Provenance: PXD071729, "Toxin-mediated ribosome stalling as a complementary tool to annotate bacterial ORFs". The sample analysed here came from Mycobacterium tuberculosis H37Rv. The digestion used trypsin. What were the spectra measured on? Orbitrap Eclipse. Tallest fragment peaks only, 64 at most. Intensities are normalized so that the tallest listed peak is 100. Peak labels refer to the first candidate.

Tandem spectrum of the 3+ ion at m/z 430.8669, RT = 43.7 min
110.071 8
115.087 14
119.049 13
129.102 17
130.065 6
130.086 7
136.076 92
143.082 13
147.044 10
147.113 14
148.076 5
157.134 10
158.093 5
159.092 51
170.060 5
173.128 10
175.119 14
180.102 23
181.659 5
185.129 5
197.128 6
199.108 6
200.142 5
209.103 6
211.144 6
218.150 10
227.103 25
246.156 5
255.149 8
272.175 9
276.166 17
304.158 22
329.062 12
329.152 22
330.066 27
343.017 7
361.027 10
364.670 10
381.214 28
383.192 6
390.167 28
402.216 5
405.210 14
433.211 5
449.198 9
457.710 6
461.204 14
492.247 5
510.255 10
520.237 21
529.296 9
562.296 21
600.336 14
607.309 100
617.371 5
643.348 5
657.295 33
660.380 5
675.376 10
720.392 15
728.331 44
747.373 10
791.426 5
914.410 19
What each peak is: 110.07 imm H, 136.08 imm Y, 158.09 y1-NH3, 159.09 imm W, 175.12 y1, 276.17 y2, 329.15 y5^2+, 364.67 y6^2+, 405.21 y3, 449.20 y7-NH3^2+, 457.71 y7^2+, 520.24 y4, 657.30 y5, 728.33 y6, 914.41 y7
Shortlist:
1. YGGVWAHDETR - confident
PTMs: none; Precursor mass error: -0.0 ppm; Intensity explained: 37%; Backbone bonds with an ion: 7 of 10; Protein: NADPH-dependent FMN reductase-like domain-containing protein (Rv3054c, P95105); Species: Mycobacterium tuberculosis
Another precursor seems to contribute: AALPEYAK (2+, m/z 431.74): 143.08 b2, 147.11 y1, 218.15 y2, 381.21 y3, 510.26 y4, 607.31 y5, 720.39 y6, 791.43 y7